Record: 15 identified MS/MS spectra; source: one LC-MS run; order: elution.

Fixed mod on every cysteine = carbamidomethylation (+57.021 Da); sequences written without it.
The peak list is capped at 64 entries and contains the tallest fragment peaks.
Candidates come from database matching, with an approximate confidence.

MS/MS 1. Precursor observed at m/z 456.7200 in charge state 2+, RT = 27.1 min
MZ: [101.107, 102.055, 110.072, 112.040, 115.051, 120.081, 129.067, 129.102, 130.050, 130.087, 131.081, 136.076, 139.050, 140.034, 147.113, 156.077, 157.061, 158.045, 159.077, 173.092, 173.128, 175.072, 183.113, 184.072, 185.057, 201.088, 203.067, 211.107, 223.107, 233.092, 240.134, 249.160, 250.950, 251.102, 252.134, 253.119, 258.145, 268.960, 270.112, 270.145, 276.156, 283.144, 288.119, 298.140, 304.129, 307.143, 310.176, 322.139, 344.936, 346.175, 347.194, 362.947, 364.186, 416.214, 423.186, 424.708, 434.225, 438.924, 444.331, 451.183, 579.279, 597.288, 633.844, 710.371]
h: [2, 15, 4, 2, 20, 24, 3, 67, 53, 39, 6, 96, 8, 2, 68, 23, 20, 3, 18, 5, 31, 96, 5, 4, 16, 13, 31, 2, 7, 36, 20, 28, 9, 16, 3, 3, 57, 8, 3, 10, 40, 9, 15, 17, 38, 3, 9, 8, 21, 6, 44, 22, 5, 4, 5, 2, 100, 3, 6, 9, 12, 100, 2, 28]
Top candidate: DSLYSAEK (99%)
Labelled peaks:
Imm-K: 101.107
Imm-E: 102.055
y1-18: 129.102
y1-17: 130.087
int. SA-28: 131.081
Imm-Y: 136.076
y1: 147.113
int. SA: 159.077
int. AE-28: 173.092
a2: 175.072
b2-18: 185.057
int. AE: 201.088
b2: 203.067
int. YS-28: 223.107
int. YS-18: 233.092
int. YS: 251.102
y2-18: 258.145
y2: 276.156
int. SAE: 288.119
b3-18: 298.140
int. YSA-18: 304.129
int. YSA: 322.139
int. SLY-18: 346.175
y3: 347.194
int. SLY: 364.186
y4-18: 416.214
y4: 434.225
int. YSAE: 451.183
y5-18: 579.279
y5: 597.288
y6: 710.371

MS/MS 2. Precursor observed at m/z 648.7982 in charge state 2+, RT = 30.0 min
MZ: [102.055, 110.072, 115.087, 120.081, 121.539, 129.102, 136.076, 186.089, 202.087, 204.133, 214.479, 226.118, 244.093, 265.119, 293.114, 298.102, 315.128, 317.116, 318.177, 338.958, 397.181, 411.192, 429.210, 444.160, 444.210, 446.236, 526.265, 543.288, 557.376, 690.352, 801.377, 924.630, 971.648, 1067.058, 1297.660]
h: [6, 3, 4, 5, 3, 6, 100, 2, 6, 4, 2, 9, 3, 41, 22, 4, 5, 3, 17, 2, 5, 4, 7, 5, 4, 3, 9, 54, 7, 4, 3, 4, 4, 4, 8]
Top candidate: YEANEFPQNGK (99%)
Labelled peaks:
Imm-E: 102.055
Imm-F: 120.081
y1-18: 129.102
Imm-Y: 136.076
int. AN: 186.089
y2: 204.133
int. PQ: 226.118
int. NE: 244.093
a2: 265.119
b2: 293.114
int. EAN: 315.128
y3: 318.177
int. PQNG: 397.181
y4-17: 429.210
y4: 446.236
y5-17: 526.265
y5: 543.288
y6: 690.352
y7-18: 801.377

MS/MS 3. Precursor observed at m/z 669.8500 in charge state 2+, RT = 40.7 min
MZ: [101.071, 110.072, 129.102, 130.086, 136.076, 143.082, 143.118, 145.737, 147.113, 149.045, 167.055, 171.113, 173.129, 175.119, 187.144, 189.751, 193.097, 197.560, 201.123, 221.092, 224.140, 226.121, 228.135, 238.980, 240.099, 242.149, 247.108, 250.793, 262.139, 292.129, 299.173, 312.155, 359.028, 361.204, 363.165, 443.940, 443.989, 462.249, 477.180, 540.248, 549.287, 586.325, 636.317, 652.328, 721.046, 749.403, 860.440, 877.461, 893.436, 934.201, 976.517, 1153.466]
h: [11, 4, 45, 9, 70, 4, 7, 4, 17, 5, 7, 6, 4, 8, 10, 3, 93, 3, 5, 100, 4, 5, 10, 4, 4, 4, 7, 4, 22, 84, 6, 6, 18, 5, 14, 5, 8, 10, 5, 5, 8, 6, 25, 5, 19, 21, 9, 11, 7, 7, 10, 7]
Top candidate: GYAAVQLSSTVDK (99%)
Labelled peaks:
Imm-Q: 101.071
y1-18: 129.102
y1-17: 130.086
Imm-Y: 136.076
int. AA: 143.082
int. AV-28: 143.118
y1: 147.113
int. AV: 171.113
int. LS-28: 173.129
a2: 193.097
int. LS: 201.123
b2: 221.092
int. VQ: 228.135
int. QL: 242.149
y2: 262.139
b3: 292.129
int. AVQ: 299.173
y3: 361.204
b4: 363.165
y4: 462.249
y5: 549.287
y6: 636.317
y7: 749.403
y8-17: 860.440
y8: 877.461
y9: 976.517

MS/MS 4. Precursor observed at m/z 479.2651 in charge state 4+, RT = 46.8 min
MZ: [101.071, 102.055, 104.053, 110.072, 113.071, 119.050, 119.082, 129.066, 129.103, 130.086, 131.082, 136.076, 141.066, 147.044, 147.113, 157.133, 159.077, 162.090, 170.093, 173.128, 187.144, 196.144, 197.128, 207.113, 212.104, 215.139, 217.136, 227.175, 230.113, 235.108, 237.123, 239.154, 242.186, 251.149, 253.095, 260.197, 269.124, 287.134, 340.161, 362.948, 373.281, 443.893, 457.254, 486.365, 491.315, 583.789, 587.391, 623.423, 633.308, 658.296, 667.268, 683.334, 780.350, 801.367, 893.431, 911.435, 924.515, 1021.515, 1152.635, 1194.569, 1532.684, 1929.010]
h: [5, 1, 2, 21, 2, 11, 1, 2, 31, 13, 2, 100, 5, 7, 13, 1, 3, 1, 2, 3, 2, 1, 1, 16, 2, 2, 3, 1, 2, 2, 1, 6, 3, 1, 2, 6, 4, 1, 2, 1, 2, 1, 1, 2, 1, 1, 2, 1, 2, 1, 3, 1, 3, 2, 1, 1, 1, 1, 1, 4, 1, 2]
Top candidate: YAGTQIKIDGEDHLILK (99%)
Labelled peaks:
Imm-Q: 101.071
Imm-E: 102.055
Imm-H: 110.072
int. AG: 129.066
y1-18: 129.103
y1-17: 130.086
int. GT-28: 131.082
Imm-Y: 136.076
int. GT-18: 141.066
y1: 147.113
int. GT: 159.077
y3^2: 187.144
a2: 207.113
int. TQ-18: 212.104
int. LI: 227.175
int. TQ: 230.113
b2: 235.108
y2-18: 242.186
int. HL: 251.149
int. DH: 253.095
y2: 260.197
int. GTQ-18: 269.124
int. GTQ: 287.134
y3: 373.281
y4: 486.365
y5: 623.423
y8: 924.515
y10: 1152.635

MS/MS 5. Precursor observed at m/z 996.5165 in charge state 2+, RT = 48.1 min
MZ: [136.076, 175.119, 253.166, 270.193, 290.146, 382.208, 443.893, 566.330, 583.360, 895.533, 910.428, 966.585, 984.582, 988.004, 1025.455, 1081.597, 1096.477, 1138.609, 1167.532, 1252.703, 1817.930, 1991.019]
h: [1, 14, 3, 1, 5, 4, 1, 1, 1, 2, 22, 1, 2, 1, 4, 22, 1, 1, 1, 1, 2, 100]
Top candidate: IRELAVQASNGIYSAEDR (90%)
Labelled peaks:
Imm-Y: 136.076
y1: 175.119
b2-17: 253.166
b2: 270.193
y2: 290.146
b3-17: 382.208
b5-17: 566.330
b5: 583.360
y8: 910.428
precursor-17^2: 988.004
b12: 1252.703

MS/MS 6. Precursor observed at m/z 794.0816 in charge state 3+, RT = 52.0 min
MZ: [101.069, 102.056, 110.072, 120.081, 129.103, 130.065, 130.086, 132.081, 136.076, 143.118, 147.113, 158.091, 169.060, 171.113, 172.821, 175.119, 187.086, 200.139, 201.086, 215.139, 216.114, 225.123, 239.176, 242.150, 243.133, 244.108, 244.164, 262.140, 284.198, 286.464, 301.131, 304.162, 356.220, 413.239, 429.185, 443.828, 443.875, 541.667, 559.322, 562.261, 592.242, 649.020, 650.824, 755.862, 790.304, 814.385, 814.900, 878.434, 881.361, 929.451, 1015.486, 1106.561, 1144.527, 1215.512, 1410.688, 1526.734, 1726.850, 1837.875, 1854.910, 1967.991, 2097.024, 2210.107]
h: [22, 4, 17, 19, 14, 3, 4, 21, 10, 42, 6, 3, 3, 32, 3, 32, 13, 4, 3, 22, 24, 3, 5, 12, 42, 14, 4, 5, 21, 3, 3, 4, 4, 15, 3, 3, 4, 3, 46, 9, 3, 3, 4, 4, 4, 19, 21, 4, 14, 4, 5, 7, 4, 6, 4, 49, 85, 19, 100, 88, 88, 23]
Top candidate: AVIEIQVTPEREHGFDALAER (99%)
Labelled peaks:
Imm-E: 102.056
Imm-H: 110.072
Imm-F: 120.081
a2: 143.118
y1-17: 158.091
b2: 171.113
y1: 175.119
int. AE: 201.086
int. IE-28: 215.139
int. IE-18: 225.123
int. IQ: 242.150
int. IE: 243.133
b3: 284.198
y2: 304.162
int. IEI: 356.220
b4: 413.239
y5: 559.322
y11^2: 650.824
y14^2: 814.385
y8: 878.434
y9: 1015.486
y10: 1144.527
y13: 1526.734
y15: 1726.850
y16-17: 1837.875
y16: 1854.910
y17: 1967.991
y18: 2097.024
y19: 2210.107

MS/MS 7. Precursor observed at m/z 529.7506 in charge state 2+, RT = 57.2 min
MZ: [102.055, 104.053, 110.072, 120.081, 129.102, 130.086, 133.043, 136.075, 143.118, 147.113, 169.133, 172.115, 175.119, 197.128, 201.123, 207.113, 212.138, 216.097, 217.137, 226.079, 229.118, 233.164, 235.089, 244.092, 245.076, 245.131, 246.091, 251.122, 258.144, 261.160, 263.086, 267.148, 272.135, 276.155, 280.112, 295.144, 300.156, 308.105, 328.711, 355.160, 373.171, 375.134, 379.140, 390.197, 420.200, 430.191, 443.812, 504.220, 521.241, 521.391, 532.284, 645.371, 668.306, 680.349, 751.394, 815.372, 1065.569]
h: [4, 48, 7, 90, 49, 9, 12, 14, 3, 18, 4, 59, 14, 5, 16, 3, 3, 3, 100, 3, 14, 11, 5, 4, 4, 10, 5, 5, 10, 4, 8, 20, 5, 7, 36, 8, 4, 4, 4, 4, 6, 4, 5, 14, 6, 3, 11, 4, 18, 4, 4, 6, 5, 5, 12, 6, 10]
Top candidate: CFAFLMNR (95%)
Labelled peaks:
Imm-M: 104.053
Imm-F: 120.081
a1: 133.043
y1: 175.119
y4^2: 267.148
y2-17: 272.135
a2: 280.112
b2: 308.105
b3: 379.140
y3: 420.200
precursor-17^2: 521.241
y5: 680.349
y6: 751.394

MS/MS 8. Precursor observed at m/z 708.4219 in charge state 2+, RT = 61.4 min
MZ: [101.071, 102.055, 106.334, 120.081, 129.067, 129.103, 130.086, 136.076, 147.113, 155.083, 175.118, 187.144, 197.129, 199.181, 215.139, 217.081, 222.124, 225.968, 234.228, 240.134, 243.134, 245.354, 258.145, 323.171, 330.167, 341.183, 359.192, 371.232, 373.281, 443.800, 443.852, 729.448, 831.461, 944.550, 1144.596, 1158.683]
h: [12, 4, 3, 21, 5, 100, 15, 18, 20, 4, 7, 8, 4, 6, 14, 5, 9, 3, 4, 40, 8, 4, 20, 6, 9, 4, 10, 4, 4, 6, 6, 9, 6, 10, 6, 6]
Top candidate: EKTILELSELIK (90%)
Labelled peaks:
a1: 102.055
y1-18: 129.103
y1-17: 130.086
y1: 147.113
b2-18: 240.134
b2: 258.145
int. ELS: 330.167
b3-18: 341.183
b3: 359.192
y3: 373.281
y8: 944.550
y10: 1158.683

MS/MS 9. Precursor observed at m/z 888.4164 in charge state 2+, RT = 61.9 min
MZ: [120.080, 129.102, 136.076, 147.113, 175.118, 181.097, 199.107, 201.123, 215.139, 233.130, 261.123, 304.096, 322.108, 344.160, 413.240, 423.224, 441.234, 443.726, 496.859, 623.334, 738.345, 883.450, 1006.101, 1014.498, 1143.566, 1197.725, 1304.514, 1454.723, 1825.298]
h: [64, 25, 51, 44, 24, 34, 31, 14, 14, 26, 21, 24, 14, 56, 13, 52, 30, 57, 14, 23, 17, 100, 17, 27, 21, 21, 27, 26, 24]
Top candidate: SSM[+15.9949]PTIEMPYTVFEK (90%)
Labelled peaks:
Imm-F: 120.080
y1-18: 129.102
Imm-Y: 136.076
y1: 147.113
int. PT-18: 181.097
int. PT: 199.107
int. TV: 201.123
int. TI: 215.139
int. PY-28: 233.130
int. PY: 261.123
b3-18: 304.096
b3: 322.108
y3: 423.224
int. PTIE: 441.234
y5: 623.334
y7: 883.450
y8: 1014.498
y12: 1454.723

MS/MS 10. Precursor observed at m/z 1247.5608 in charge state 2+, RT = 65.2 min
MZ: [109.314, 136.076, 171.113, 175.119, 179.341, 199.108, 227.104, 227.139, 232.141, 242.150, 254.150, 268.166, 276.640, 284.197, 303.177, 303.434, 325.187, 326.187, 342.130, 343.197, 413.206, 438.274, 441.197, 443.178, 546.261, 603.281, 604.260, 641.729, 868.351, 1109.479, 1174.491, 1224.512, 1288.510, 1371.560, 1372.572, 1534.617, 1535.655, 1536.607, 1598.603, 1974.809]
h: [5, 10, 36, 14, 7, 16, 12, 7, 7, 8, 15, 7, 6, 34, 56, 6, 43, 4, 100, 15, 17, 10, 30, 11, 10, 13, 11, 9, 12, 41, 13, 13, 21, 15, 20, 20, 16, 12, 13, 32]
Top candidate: LGLATPEDVYFDSYETM[+15.9949]QDAGR (90%)
Labelled peaks:
Imm-Y: 136.076
b2: 171.113
y1: 175.119
y2: 232.141
int. GLA: 242.150
b3: 284.197
y3: 303.177
int. PED: 342.130
int. GLAT: 343.197
b5-18: 438.274
int. PEDV: 441.197
int. TPED: 443.178
y5: 546.261
int. PEDVY: 604.260
y10-64: 1109.479
y11-64: 1224.512
y11: 1288.510

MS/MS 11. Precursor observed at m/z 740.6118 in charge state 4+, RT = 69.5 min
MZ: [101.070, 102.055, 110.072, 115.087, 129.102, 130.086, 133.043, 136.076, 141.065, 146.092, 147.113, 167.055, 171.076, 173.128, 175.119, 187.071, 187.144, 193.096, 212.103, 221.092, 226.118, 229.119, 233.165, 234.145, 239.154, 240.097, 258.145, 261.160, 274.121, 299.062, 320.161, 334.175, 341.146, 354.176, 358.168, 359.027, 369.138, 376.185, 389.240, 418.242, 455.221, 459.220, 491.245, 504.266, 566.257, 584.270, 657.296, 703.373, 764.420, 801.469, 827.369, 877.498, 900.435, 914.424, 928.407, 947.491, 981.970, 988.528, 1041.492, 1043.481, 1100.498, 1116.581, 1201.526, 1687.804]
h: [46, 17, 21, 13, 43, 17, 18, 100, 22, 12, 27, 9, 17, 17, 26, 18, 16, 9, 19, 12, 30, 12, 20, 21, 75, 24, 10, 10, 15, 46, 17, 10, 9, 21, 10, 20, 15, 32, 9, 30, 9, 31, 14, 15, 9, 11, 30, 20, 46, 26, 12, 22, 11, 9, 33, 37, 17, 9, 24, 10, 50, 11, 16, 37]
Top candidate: ADVSLDRNGDGIIGYVLCIGDVGHNDSK (90%)
Labelled peaks:
Imm-H: 110.072
y1-18: 129.102
y1-17: 130.086
Imm-C(cam): 133.043
Imm-Y: 136.076
y1: 147.113
b2: 187.071
y2: 234.145
a3: 258.145
int. GYV: 320.161
int. IGY: 334.175
y6: 657.296
y9: 928.407
y10: 1041.492
b10: 1043.481
b11: 1100.498
y11: 1201.526
Probable co-eluting peptide: TSTPQQTEITQQIFLDLEK, charge 3, m/z 740.72; its peaks: y3 389.240, y4 504.266, y6 764.420, y7 877.498

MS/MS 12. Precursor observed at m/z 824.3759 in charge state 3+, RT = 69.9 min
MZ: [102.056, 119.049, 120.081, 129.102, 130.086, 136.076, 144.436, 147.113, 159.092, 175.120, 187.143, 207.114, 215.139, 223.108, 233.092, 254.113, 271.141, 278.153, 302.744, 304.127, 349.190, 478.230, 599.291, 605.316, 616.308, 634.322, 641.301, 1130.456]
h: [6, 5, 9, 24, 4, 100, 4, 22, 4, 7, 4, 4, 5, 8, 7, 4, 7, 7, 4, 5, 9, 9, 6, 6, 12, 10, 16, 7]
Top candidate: QAAYSLISSYLENNEM[+15.9949]YEAMK (90%)
Labelled peaks:
Imm-E: 102.056
y1-18: 129.102
y1-17: 130.086
Imm-Y: 136.076
y1: 147.113
b3-17: 254.113
b3: 271.141
y2: 278.153
y3: 349.190
y4: 478.230
b6-18: 616.308
b6: 634.322
y5: 641.301

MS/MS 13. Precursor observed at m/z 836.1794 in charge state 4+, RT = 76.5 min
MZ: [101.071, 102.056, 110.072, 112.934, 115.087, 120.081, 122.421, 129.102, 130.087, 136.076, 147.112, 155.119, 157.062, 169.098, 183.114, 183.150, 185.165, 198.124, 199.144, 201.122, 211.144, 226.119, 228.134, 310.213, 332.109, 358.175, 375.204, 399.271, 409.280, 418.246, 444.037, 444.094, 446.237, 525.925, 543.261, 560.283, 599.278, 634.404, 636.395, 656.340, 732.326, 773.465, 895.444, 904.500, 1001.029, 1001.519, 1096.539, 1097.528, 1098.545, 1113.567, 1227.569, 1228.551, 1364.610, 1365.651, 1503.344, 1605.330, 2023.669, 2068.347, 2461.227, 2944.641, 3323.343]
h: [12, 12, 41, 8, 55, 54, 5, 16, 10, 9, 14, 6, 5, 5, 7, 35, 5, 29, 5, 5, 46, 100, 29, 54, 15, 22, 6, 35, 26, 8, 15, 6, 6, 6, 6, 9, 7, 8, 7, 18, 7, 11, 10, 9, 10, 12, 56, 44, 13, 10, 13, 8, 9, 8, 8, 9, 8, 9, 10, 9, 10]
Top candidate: QVFANISEDLPQPIVVVQHMPAGFTEEFAK (90%)
Labelled peaks:
a1: 101.071
Imm-E: 102.056
Imm-H: 110.072
Imm-F: 120.081
y1-18: 129.102
y1-17: 130.087
y1: 147.112
y3^2: 183.114
y2-17: 201.122
int. PAG: 226.119
b2: 228.134
int. PIV: 310.213
int. SED: 332.109
b3-17: 358.175
b3: 375.204
int. PIVV: 409.280
a4: 418.246
b4: 446.237
b5-17: 543.261
b5: 560.283
b6-17: 656.340
y16^2: 895.444
y10: 1096.539
y11: 1227.569
y12: 1364.610

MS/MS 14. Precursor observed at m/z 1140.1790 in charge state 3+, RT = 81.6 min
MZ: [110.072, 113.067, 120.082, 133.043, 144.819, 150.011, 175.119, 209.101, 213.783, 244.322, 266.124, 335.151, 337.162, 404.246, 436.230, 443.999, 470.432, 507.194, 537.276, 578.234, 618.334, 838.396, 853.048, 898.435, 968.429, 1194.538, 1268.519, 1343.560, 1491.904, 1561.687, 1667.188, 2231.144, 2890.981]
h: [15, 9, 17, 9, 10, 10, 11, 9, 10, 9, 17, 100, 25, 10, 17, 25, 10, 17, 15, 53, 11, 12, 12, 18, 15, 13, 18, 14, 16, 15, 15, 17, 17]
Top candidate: AGHAVTVFDNLSSGM[+15.9949]LCNLFDDAEFIAGDCR (90%)
Labelled peaks:
Imm-H: 110.072
Imm-F: 120.082
Imm-C(cam): 133.043
y1: 175.119
int. HA: 209.101
b3: 266.124
y2: 335.151
b4: 337.162
b5: 436.230
y4: 507.194
b6: 537.276
y5: 578.234
b7-18: 618.334
b9: 898.435
y11: 1268.519

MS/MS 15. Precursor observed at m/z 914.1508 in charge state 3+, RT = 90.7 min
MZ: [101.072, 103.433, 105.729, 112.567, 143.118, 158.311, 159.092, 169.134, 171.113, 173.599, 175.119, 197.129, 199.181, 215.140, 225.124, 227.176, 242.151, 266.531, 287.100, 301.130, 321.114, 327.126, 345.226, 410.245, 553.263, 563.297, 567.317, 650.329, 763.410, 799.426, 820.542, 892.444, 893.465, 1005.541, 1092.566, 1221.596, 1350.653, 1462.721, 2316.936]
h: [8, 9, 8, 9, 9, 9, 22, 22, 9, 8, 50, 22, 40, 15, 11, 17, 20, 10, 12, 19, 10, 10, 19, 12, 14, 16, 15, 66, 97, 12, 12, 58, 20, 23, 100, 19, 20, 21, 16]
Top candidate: GLNGDLLVWNPVLQESLELSSMGIR (90%)
Labelled peaks:
Imm-Q: 101.072
a2: 143.118
Imm-W: 159.092
int. PV-28: 169.134
b2: 171.113
y1: 175.119
int. PV: 197.129
int. LL-28: 199.181
int. LL: 227.176
int. LQ: 242.151
int. NGD: 287.100
int. WN: 301.130
y3: 345.226
b6-17: 553.263
y5: 563.297
int. PVLQE: 567.317
y6: 650.329
y7: 763.410
y8: 892.444
y9: 1005.541
y10: 1092.566
y11: 1221.596

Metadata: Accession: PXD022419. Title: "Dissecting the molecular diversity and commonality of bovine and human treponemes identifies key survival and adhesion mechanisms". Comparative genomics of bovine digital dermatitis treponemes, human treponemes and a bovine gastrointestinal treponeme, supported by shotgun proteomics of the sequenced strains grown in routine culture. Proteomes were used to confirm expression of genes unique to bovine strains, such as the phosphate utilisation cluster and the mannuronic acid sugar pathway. The protease here was trypsin. The spectra were recorded on Q Exactive.